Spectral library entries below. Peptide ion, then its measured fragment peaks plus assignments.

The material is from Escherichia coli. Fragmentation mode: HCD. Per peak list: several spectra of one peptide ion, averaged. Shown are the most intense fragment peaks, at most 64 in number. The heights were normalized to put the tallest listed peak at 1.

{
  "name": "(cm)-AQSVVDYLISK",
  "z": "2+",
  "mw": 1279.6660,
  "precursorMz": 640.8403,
  "peakList": [[101.071, 0.255, "imm Q"], [102.055, 0.357, "a1"], [110.071, 0.253], [120.081, 0.312], [129.066, 0.185], [129.102, 1.000, "y1-H2O"], [130.087, 0.137, "y1-NH3"], [136.076, 0.414, "imm Y"], [147.076, 0.362], [147.113, 0.231, "y1"], [159.091, 0.346], [171.113, 0.424], [175.120, 0.477], [195.113, 0.125], [197.129, 0.211], [200.139, 0.159], [201.123, 0.188], [212.066, 0.125], [215.139, 0.213], [216.135, 0.204, "y2-H2O"], [229.095, 0.179], [230.077, 0.268], [234.145, 0.422, "y2"], [240.098, 0.209, "b2-H2O"], [243.135, 0.124], [256.094, 0.156], [258.109, 0.616, "b2"], [327.167, 0.160], [345.138, 0.186, "b3"], [347.228, 0.244, "y3"], [378.165, 0.123, "int(VDY)"], [392.185, 0.148, "int(DYL)"], [426.199, 0.154, "b4-H2O"], [444.212, 0.121, "b4"], [491.250, 0.160, "int(VDYL)"], [564.973, 0.211], [565.304, 0.200], [607.654, 0.220], [607.988, 0.329], [608.323, 0.148], [623.374, 0.232, "y5"], [648.362, 0.131], [660.356, 0.146], [691.372, 0.300], [724.359, 0.144], [734.893, 0.795], [735.391, 0.979], [738.402, 0.402, "y6"], [771.388, 0.118], [789.396, 0.285], [791.437, 0.526], [791.932, 0.684], [837.474, 0.898, "y7"], [846.945, 0.235], [847.448, 0.294], [855.462, 0.342], [855.964, 0.486], [911.477, 0.237], [919.990, 0.545], [920.487, 0.808], [925.481, 0.170], [936.529, 0.266, "y8"], [977.024, 0.183], [1023.565, 0.382, "y9"]]
}
Conf.: 0.99